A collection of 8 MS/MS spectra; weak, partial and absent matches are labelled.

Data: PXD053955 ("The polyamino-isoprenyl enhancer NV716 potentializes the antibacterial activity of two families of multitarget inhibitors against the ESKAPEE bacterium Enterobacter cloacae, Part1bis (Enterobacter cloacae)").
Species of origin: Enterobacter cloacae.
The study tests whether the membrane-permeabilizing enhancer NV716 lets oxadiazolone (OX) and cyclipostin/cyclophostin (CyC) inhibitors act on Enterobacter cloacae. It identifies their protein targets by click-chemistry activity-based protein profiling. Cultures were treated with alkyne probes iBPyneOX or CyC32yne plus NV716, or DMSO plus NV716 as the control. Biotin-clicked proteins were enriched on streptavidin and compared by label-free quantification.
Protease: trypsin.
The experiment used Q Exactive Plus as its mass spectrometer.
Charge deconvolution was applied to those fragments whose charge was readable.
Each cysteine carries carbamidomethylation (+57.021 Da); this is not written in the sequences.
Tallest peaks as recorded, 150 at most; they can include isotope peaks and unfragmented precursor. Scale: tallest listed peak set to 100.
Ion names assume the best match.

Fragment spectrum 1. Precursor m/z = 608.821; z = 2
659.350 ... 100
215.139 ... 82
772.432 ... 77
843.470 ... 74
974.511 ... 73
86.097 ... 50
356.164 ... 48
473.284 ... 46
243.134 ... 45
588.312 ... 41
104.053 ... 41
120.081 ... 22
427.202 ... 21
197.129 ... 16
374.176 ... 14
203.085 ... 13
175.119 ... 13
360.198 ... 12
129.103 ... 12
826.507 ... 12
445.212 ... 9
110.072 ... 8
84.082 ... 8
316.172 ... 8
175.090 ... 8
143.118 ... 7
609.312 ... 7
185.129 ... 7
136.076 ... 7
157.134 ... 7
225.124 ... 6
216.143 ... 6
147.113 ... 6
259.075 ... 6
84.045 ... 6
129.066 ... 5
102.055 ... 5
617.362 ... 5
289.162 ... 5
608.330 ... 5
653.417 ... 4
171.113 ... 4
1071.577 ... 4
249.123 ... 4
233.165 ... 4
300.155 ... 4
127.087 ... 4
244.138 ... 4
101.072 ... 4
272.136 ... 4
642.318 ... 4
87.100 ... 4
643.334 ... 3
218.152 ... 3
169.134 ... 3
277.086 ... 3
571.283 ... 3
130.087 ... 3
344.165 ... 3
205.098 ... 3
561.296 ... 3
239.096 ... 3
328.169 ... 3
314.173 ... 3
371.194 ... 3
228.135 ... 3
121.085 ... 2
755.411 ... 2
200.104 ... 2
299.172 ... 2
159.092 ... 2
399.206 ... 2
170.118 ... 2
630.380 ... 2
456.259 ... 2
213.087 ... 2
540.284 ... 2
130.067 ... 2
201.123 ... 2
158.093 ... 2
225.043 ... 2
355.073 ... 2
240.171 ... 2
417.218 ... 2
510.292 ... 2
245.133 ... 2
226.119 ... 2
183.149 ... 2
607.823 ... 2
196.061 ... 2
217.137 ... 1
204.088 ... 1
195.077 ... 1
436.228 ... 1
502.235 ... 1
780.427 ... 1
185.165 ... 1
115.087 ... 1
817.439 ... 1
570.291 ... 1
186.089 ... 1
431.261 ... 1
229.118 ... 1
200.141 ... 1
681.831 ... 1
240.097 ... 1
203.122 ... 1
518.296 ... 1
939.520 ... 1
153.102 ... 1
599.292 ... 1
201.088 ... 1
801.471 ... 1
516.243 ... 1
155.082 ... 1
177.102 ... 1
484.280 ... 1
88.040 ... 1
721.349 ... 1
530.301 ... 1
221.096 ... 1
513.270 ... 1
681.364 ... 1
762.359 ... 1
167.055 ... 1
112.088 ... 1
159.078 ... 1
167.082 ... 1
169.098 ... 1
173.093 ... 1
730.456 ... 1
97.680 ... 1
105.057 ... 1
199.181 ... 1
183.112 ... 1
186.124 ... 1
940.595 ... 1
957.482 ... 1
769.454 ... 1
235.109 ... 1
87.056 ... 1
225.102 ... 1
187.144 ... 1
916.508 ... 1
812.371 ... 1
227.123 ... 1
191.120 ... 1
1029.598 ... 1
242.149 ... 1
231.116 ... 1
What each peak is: 84.045 E-H2O immonium; 86.097 L/I immonium; 87.056 N immonium; 87.100 L/I immonium iso1; 88.040 D immonium; 102.055 a1; 104.053 M immonium; 105.057 M immonium iso1; 112.088 R-NH3 immonium; 157.134 AL-CO internal; 158.093 y1-NH3; 175.090 MA-CO internal; 175.119 y1; 185.129 AL internal; 186.089 AN internal; 201.123 DL-CO internal; 203.085 MA internal; 204.088 MA internal iso1; 215.139 a2; 216.143 a2 iso1; 217.137 IM-CO internal; 225.124 b2-H2O; 229.118 DL internal; 243.134 b2; 244.138 b2 iso1; 245.133 IM internal; 272.136 y2-NH3; 289.162 y2; 299.172 LAN internal; 300.155 LAD internal; 316.172 IMA internal; 356.164 b3-H2O; 360.198 y3; 371.194 ALAD internal; 374.176 b3; 417.218 a4; 427.202 b4-H2O; 445.212 b4; 456.259 y4-NH3; 473.284 y4; 540.284 b5-H2O; 571.283 y5-NH3; 588.312 y5; 642.318 y6-NH3; 659.350 y6; 755.411 y7-NH3; 772.432 y7; 843.470 y8; 957.482 y9-NH3; 974.511 y9
Suggested sequence: EIMALADLANR
Confidence: 0.99
Bonds covered: 9 of 10
Organism: Enterobacter cloacae

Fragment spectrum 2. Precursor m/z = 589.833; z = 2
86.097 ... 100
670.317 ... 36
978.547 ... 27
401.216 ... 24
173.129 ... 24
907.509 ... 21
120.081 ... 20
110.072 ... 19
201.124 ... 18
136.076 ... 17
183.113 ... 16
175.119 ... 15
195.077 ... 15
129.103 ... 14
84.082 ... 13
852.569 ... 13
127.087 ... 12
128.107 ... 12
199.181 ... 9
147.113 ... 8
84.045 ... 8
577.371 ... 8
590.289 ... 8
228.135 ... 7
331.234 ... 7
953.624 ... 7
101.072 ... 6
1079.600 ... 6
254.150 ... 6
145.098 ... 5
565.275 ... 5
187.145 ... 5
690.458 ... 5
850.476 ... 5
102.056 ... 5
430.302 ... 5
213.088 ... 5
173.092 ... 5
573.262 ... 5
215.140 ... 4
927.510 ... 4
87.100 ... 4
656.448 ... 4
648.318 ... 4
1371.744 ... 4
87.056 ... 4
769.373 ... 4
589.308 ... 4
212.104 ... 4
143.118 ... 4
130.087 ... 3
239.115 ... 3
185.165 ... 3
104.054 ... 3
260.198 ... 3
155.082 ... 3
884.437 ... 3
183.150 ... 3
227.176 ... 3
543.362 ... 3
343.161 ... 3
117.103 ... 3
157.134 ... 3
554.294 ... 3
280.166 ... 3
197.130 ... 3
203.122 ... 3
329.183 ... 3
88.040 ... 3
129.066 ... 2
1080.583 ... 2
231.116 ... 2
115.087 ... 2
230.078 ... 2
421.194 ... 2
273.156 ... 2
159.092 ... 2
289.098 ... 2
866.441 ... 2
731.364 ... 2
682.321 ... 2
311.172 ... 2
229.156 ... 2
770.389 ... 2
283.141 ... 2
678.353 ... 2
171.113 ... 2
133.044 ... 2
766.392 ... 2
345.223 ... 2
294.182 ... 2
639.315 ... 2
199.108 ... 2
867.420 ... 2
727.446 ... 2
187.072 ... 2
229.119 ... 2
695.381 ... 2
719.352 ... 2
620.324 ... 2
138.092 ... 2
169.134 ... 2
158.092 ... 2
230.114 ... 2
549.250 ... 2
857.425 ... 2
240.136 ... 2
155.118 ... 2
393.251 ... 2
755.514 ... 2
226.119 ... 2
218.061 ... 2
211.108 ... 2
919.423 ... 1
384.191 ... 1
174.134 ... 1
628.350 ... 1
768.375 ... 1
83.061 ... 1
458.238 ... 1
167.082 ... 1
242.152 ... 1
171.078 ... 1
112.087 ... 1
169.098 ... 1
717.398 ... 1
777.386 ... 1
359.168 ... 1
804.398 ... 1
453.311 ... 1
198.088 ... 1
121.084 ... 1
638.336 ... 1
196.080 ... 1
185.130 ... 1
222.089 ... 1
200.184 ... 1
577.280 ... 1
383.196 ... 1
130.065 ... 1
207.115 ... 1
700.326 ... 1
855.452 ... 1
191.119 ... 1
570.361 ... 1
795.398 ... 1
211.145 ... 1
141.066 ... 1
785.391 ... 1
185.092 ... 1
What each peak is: 84.082 K-NH3 immonium; 86.097 L/I immonium; 87.100 L/I immonium iso1; 101.072 AG-CO internal; 120.081 F immonium; 121.084 F immonium iso1; 129.066 AG internal; 129.103 y1-H2O; 130.087 y1-NH3; 133.044 C(cam) immonium; 143.118 VA-CO internal; 145.098 TA-CO internal; 147.113 y1; 155.082 TA-H2O internal; 157.134 AL-CO internal; 171.113 VA internal; 173.092 TA internal; 173.129 a2; 174.134 a2 iso1; 183.113 b2-H2O; 185.130 AL internal; 201.124 b2; 212.104 TAG-H2O internal; 218.061 GC internal; 230.114 TAG internal; 254.150 b3-H2O; 260.198 y2; 289.098 AGC internal; 311.172 b4-H2O; 329.183 b4; 331.234 y3; 421.194 CLF internal; 430.302 y4; 577.371 y5; 690.458 y6; 907.509 y8; 978.547 y9; 1079.600 y10
Suggested sequence: VTAGCLFVALK
Confidence: 0.99
Bonds covered: 10 of 10
Organism: Enterobacter cloacae

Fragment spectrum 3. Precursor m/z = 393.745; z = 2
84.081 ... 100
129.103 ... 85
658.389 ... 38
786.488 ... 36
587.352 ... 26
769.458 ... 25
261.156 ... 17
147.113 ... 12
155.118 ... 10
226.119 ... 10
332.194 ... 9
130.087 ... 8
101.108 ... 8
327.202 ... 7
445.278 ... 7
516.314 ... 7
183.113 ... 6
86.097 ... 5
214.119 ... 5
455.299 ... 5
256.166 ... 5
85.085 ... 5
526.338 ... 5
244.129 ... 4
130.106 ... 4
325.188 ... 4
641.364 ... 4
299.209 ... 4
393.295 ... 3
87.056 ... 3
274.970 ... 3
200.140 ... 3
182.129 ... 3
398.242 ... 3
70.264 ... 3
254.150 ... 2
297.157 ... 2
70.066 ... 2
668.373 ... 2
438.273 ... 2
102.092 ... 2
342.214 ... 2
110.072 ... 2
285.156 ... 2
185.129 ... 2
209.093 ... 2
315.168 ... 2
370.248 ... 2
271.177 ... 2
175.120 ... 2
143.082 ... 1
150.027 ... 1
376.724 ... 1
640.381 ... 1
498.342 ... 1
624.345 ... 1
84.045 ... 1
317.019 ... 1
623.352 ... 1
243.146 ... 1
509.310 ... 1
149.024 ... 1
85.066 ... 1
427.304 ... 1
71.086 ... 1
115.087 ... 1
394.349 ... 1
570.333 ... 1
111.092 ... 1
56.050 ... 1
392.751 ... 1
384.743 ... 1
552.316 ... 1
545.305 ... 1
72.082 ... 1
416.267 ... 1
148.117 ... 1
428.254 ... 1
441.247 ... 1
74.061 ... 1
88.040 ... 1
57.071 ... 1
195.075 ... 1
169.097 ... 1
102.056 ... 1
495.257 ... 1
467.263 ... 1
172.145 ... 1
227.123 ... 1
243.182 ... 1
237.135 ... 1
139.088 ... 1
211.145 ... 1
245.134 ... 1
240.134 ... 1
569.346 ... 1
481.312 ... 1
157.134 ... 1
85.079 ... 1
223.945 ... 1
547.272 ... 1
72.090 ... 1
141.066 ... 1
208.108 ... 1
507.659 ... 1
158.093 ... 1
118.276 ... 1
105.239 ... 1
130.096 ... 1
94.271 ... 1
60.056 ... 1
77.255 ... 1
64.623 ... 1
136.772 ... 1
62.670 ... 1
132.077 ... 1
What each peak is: 84.081 K-NH3 immonium; 85.085 K-NH3 immonium iso1; 86.097 L/I immonium; 87.056 N immonium; 101.108 a1; 129.103 y1-H2O; 130.087 y1-NH3; 130.106 y1-H2O iso1; 147.113 y1; 148.117 y1 iso1; 172.145 a2; 182.129 b2-H2O; 183.113 b2-NH3; 200.140 b2; 214.119 AAA internal; 243.146 y2-H2O; 243.182 a3; 244.129 y2-NH3; 245.134 y2-NH3 iso1; 254.150 b3-NH3; 256.166 AAL internal; 261.156 y2; 271.177 b3; 315.168 y3-NH3; 325.188 b4-NH3; 327.202 AAAL internal; 332.194 y3; 342.214 b4; 384.743 p-H2O++; 427.304 a5; 428.254 y4-NH3; 438.273 b5-NH3; 445.278 y4; 455.299 b5; 498.342 a6; 509.310 b6-NH3; 516.314 y5; 526.338 b6; 587.352 y6; 623.352 b7-NH3; 640.381 b7; 641.364 y7-NH3; 658.389 y7; 786.488 p
Suggested sequence: KAAALANK
Confidence: 0.99
Bonds covered: 7 of 7

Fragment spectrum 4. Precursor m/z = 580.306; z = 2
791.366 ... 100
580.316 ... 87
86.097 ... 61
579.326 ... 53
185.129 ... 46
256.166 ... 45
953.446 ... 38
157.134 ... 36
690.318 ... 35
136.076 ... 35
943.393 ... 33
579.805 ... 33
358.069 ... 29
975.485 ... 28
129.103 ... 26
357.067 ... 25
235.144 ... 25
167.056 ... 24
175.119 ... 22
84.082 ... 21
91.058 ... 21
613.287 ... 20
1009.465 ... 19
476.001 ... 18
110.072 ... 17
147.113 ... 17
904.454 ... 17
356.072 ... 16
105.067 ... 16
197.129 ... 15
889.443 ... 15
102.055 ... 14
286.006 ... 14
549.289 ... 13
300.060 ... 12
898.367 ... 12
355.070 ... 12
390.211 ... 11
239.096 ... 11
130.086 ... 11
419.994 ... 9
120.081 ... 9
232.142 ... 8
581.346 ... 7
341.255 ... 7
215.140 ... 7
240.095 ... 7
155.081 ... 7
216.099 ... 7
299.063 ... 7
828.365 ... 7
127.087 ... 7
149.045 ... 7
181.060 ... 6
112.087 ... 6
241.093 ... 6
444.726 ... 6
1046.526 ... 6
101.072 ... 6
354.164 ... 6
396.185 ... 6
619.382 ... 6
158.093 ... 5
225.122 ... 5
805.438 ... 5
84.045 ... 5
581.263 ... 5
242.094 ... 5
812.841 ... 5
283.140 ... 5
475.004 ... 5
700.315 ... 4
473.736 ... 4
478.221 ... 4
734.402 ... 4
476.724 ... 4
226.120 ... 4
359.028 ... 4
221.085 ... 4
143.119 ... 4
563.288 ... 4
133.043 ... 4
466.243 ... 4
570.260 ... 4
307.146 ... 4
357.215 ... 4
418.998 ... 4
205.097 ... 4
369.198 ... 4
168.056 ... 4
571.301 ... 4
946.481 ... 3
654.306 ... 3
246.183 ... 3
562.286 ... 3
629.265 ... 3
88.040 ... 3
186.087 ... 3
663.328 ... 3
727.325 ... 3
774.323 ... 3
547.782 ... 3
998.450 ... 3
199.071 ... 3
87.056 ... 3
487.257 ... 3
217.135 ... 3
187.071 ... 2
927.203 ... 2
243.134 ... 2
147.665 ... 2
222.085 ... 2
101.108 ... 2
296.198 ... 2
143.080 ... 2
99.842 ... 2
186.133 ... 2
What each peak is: 84.045 Q-NH3 immonium; 86.097 L/I immonium; 88.040 D immonium; 101.072 Q immonium; 112.087 R-NH3 immonium; 157.134 a2; 158.093 y1-NH3; 175.119 y1; 185.129 b2; 186.133 b2 iso1; 256.166 b3; 357.215 AAIT internal; 390.211 y3; 396.185 y7++; 571.301 p-H2O++; 690.318 y6; 791.366 y7; 904.454 y8; 975.485 y9; 1046.526 y10
Suggested sequence: LAAITGQDSQR
Confidence: 0.99
Bonds covered: 7 of 10
Organism: Enterobacter cloacae

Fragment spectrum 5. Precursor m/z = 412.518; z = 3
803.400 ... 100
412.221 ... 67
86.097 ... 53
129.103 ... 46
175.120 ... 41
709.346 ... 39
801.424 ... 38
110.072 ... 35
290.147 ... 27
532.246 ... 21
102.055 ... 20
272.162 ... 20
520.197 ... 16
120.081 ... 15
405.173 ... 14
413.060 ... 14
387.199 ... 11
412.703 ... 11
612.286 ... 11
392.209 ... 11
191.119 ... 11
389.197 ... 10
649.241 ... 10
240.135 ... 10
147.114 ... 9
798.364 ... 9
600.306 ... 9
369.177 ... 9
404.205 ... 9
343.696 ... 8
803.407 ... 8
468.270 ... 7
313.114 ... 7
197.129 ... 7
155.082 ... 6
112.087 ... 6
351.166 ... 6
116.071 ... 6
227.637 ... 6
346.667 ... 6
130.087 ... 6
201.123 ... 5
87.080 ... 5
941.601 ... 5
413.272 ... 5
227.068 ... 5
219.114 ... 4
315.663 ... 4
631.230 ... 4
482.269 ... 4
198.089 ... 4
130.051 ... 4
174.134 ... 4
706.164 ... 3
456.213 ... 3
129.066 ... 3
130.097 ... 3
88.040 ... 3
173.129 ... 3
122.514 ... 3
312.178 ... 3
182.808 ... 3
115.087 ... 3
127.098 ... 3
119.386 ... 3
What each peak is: 86.097 L/I immonium; 88.040 D immonium; 102.055 a1; 112.087 R-NH3 immonium; 175.120 y1; 240.135 b2-H2O; 290.147 y2; 369.177 b3-H2O; 405.173 y3; 482.269 b4-H2O; 520.197 y4; 631.230 y5-H2O; 649.241 y5
Suggested sequence: EKEISEDDDR
Confidence: 0.99
Bonds covered: 5 of 9
Organism: Enterobacter cloacae

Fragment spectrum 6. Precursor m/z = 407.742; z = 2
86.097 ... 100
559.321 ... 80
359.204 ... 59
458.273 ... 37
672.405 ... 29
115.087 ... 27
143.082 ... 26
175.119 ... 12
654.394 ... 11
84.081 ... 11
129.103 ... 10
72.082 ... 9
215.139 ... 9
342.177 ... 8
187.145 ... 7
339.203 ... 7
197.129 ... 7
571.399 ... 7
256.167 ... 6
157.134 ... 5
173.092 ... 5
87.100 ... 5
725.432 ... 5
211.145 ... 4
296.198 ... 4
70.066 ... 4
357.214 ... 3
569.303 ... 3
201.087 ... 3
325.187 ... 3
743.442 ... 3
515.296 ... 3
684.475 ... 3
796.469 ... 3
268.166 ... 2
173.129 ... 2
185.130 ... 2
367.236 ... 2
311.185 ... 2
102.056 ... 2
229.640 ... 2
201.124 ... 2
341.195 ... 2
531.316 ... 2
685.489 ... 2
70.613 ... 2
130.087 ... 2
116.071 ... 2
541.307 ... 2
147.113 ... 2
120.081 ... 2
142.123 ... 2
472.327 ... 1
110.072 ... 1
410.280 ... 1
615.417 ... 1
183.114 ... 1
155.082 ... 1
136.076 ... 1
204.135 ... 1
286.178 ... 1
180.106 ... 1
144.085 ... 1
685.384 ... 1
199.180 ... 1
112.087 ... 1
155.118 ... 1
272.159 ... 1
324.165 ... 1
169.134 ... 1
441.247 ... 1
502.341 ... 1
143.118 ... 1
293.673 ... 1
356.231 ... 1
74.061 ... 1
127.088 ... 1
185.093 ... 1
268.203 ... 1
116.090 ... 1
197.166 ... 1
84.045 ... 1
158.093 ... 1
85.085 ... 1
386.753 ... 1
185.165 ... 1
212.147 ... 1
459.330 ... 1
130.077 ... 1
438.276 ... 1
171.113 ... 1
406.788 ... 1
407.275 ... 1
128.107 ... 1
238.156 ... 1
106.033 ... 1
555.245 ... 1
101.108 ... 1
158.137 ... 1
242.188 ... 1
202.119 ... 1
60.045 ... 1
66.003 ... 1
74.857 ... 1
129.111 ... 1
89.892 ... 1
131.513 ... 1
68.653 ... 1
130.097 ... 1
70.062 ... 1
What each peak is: 60.045 S immonium; 70.066 P immonium; 72.082 V immonium; 74.061 T immonium; 86.097 L/I immonium; 87.100 L/I immonium iso1; 112.087 R-NH3 immonium; 115.087 a2; 116.090 a2 iso1; 143.082 b2; 144.085 b2 iso1; 157.134 AL-CO internal; 158.093 y1-NH3; 158.137 AL-CO internal iso1; 169.134 VP-CO internal; 173.129 TV-CO internal; 175.119 y1; 183.114 TV-H2O internal; 185.093 PS internal; 185.130 AL internal; 187.145 LT-CO internal; 197.129 VP internal; 201.124 TV internal; 215.139 LT internal; 229.640 y4++; 238.156 b3-H2O; 256.167 b3; 268.166 ALT-H2O internal; 286.178 ALT internal; 339.203 b4-H2O; 341.195 y3-H2O; 342.177 y3-NH3; 357.214 b4; 359.204 y3; 438.276 b5-H2O; 441.247 y4-NH3; 458.273 y4; 541.307 y5-H2O; 559.321 y5; 654.394 y6-H2O; 672.405 y6; 725.432 y7-H2O; 743.442 y7
Suggested sequence: AALTVPSR
Confidence: 0.99
Bonds covered: 6 of 7
Organism: Enterobacter cloacae

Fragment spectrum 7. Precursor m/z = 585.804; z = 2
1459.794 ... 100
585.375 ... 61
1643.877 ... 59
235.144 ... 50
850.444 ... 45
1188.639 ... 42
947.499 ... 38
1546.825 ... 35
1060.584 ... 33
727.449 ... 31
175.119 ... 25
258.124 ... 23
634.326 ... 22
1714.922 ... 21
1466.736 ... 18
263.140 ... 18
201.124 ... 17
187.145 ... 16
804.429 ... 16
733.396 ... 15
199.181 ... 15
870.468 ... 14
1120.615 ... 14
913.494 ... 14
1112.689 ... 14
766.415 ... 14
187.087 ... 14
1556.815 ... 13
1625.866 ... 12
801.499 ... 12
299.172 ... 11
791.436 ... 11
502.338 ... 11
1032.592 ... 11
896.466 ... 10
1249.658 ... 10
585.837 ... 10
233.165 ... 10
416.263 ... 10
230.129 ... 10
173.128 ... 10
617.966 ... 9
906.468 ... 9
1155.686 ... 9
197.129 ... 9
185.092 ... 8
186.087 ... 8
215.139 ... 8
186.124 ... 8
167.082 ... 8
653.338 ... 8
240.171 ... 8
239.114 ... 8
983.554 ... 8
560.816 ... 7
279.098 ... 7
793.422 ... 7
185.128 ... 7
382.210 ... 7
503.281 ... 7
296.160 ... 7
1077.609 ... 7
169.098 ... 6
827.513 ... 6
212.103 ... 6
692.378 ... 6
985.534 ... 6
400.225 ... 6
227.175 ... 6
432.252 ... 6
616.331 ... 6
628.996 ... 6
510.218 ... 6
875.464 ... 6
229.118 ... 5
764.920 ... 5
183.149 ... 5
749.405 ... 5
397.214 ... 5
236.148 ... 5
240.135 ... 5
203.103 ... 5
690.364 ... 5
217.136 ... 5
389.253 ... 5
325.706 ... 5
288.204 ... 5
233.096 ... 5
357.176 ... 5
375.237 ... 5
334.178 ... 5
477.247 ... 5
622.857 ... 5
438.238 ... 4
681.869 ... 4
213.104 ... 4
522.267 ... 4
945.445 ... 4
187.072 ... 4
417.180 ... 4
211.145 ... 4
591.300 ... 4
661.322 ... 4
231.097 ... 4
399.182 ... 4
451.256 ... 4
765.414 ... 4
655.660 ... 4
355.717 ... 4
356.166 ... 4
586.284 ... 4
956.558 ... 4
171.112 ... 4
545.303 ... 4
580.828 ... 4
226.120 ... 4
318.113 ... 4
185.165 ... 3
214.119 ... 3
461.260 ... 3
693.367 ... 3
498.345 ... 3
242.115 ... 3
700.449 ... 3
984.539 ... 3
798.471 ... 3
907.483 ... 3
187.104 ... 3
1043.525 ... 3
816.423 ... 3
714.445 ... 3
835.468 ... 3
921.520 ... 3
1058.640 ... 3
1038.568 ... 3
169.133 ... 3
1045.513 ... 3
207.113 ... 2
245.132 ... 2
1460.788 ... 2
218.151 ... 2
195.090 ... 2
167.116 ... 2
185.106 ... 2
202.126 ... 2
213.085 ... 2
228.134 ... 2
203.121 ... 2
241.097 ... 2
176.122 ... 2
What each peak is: 175.119 y1; 176.122 y1 iso1; 230.129 a2; 258.124 b2; 288.204 y2; 400.225 y3-NH3; 896.466 y7-NH3; 913.494 y7; 984.539 y8
Suggested sequence: WAENRPELR
Confidence: 0.80

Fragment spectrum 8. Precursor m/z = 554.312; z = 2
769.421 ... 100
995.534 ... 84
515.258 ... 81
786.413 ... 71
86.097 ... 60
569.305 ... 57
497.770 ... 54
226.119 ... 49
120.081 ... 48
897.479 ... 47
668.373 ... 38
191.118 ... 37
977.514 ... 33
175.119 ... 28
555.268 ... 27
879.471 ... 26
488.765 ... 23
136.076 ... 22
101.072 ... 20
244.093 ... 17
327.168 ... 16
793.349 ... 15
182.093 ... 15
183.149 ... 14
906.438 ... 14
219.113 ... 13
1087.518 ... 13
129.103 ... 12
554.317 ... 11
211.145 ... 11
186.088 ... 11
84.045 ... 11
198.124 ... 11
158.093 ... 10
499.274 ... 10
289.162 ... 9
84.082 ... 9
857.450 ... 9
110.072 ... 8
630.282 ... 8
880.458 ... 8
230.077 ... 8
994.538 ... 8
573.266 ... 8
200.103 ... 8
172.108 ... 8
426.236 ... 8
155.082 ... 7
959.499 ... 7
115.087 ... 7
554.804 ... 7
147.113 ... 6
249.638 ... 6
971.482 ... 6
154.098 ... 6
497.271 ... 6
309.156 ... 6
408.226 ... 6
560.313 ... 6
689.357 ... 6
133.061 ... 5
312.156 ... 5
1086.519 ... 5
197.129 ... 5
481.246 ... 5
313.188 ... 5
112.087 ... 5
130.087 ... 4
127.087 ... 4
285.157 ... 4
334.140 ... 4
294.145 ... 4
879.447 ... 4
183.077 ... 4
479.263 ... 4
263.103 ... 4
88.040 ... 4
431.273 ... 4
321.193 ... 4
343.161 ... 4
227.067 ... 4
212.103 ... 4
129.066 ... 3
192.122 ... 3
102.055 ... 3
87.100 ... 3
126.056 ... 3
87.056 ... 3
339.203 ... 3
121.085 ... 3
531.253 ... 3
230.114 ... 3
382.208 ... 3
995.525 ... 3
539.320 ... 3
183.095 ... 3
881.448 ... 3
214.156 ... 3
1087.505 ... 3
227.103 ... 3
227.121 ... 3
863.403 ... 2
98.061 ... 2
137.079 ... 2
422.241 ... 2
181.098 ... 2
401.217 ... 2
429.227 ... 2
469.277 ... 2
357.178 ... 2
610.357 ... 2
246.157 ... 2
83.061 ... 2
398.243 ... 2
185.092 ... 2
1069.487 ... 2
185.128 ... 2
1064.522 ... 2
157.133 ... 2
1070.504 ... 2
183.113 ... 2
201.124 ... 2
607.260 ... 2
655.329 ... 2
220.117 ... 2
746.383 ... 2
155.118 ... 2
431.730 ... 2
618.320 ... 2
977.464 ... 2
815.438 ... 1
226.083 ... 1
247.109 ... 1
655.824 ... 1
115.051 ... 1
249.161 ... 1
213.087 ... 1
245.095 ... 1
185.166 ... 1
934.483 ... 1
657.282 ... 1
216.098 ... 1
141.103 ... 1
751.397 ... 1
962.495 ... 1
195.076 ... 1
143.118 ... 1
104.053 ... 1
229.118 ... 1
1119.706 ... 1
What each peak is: 84.045 E-H2O immonium; 86.097 L/I immonium; 87.100 L/I immonium iso1; 101.072 Q immonium; 102.055 E immonium; 112.087 R-NH3 immonium; 158.093 y1-NH3; 175.119 y1; 183.149 a2; 211.145 b2; 285.157 y5++; 309.156 PQT-H2O internal; 321.193 b3-H2O; 327.168 PQT internal; 339.203 b3; 401.217 y3; 422.241 b4-H2O; 426.236 PQTV internal; 481.246 y4-NH3; 488.765 y9-H2O++; 497.271 PQTVA internal; 497.770 y9++; 539.320 b5; 569.305 y5; 610.357 b6; 668.373 y6; 769.421 y7; 879.471 y8-H2O; 880.458 y8-NH3; 897.479 y8; 977.514 y9-NH3; 994.538 y9
Suggested sequence: IPQTVAPPER
Confidence: 0.99
Bonds covered: 8 of 9